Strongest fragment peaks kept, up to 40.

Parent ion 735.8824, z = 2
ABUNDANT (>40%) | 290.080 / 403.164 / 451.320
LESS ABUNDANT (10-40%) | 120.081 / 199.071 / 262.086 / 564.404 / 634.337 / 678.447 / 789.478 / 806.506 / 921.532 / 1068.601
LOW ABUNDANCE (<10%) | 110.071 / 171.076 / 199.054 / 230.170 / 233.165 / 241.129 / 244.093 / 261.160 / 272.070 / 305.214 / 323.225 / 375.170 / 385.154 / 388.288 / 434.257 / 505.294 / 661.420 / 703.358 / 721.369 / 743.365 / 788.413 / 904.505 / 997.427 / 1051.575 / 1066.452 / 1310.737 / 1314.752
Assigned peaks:
451.320 → y1 +K(+304.21)
564.404 → y2 +L
678.447 → y3 +N
806.506 → y4 +Q
921.532 → y5 +D
1068.601 → y6 +F
1310.737 → y8 +EL
290.080 → b2 +C(+57.02)E
403.164 → b3 +L
661.420 → y3-NH3
789.478 → y4-NH3
904.505 → y5-NH3
1051.575 → y6-NH3
272.070 → b2-H2O
385.154 → b3-H2O
262.086 → a2
375.170 → a3
233.165 → internal LF-CO
244.093 → internal DQ
261.160 → internal LF
120.081 → F immonium
305.214 → intact tag
Candidate: C(+57.02)ELFDQNLK(+304.21) (99%)
Mods: carbamidomethylation on C1 and a TMTpro tag on K9 | Theoretical neutral mass: 1469.7509 Da | Precursor mass error: -0.4 ppm | Cleavages seen: 8 of 8 | Protein match: Trafficking protein particle complex subunit 4 (Trappc4, Q69BT7) | Position in protein: 195-203 | Organism: Rattus norvegicus | Observed mass: 1469.750 Da | Residues whose order the peaks leave open: none

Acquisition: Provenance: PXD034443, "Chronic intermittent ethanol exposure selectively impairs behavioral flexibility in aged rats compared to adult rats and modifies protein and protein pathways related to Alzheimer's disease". Taxonomy: Rattus norvegicus. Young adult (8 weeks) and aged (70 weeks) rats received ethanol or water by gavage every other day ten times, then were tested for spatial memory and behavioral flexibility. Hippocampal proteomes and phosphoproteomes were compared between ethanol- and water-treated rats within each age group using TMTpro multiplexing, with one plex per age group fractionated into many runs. Experimental condition: material: hippocampus; time: young adult (8 weeks old at start); tmt mix: ethanol gavage and water gavage rats; fraction: 15. Protease: trypsin. Analysis was carried out on Q Exactive HF.